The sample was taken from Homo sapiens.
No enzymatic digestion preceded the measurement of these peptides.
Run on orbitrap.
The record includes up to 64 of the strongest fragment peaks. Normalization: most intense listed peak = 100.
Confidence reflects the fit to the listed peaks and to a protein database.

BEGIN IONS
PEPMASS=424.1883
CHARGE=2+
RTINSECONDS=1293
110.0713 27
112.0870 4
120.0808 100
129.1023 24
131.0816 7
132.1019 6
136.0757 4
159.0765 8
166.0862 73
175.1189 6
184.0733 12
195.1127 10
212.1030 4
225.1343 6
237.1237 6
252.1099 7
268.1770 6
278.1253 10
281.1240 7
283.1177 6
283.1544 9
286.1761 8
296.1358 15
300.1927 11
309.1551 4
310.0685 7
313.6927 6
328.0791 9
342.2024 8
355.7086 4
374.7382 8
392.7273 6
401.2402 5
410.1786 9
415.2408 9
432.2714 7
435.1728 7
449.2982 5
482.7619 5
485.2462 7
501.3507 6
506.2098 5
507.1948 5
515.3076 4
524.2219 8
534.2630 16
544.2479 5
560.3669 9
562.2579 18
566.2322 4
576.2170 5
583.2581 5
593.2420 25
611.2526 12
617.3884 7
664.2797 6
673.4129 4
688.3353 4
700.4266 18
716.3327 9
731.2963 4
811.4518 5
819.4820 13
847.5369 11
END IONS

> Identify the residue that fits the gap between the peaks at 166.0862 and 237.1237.
Observed difference: 71.0375. Matching residue: alanine (A). Residue mass: 71.0371.

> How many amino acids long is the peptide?
The peptide has 9 residues.

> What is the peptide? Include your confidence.
SAHNGGSAF
ID confidence: very strong, 99%

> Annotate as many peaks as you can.
110.0713,H immonium
120.0808,F immonium
131.0816,a2
159.0765,b2
166.0862,y1
237.1237,y2
252.1099,internal HN
278.1253,b3-H2O
296.1358,b3
410.1786,b4
506.2098,b6-H2O
507.1948,b6-NH3
524.2219,b6
583.2581,a7
593.2420,b7-H2O
611.2526,b7
664.2797,b8-H2O